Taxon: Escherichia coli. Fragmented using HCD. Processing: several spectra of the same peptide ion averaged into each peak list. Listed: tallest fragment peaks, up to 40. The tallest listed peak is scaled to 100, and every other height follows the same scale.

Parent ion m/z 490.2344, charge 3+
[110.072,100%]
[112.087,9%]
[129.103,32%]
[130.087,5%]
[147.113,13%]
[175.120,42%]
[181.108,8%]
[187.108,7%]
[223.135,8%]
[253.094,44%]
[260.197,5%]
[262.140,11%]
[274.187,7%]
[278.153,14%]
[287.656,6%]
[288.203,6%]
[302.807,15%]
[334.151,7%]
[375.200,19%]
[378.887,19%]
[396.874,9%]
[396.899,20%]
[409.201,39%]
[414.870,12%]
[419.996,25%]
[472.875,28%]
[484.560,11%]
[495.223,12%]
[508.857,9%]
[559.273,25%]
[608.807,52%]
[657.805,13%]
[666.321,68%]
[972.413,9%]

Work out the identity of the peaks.
y1 (175.120), y3++ (223.135), y4++ (287.656), y6++ (409.201), y8++ (495.223), y9++ (559.273), y10++ (608.807), y11++ (666.321), b2 (253.094), y8-NH3 (972.413), y11-NH3++ (657.805), b3-H2O (334.151), precursor-NH3+++ (484.560), Imm-H (110.072), Imm-R-NH3 (112.087)

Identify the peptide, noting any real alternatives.
1. HDVKGDNEENRR (confidence 99%)

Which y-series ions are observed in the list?
y1, y3, y4, y6, y8, y9, y10 and y11.

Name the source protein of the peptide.
Fructose-1,6-bisphosphatase 1 class 2 (glpX, P0A9C9), residues 236 to 247.

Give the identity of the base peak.
The ion at m/z 110.072 is Imm-H, corresponding to the immonium ion of histidine.

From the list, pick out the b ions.
b2.